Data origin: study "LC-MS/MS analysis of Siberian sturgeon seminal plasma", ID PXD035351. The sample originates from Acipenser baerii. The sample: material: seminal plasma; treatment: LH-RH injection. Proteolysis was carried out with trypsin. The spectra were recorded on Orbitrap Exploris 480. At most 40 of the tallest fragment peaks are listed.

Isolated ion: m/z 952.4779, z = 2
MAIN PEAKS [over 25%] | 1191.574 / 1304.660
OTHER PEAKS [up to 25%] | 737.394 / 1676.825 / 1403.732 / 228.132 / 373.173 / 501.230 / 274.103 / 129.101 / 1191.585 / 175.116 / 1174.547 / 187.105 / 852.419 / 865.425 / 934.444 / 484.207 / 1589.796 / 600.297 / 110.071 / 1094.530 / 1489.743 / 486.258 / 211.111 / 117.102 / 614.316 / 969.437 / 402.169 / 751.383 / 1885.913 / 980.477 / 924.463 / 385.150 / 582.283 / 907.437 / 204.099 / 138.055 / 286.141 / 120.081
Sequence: VQSGEVLPNQDGTYQLR (secure)
Modified residues: none
Mass error: -1.2 ppm
Matched intensity: 77%
Cleavages seen: 10 of 16
Stretches of unproven order: V1-Q2, G4-E5, G12-L16
Assignments:
175.116 y1+
211.111 b2-NH3+
228.132 b2+
274.103 int SGE
286.141 int GEV
373.173 int SGEV
484.207 b5-NH3+
501.230 b5+
582.283 b6-H2O+
600.297 b6+
737.394 y6+
852.419 y7+
980.477 y8+
1094.530 y9+
1174.547 y10-NH3+
1191.574 y10+
1304.660 y11+
1403.732 y12+
1589.796 y14+
1676.825 y15+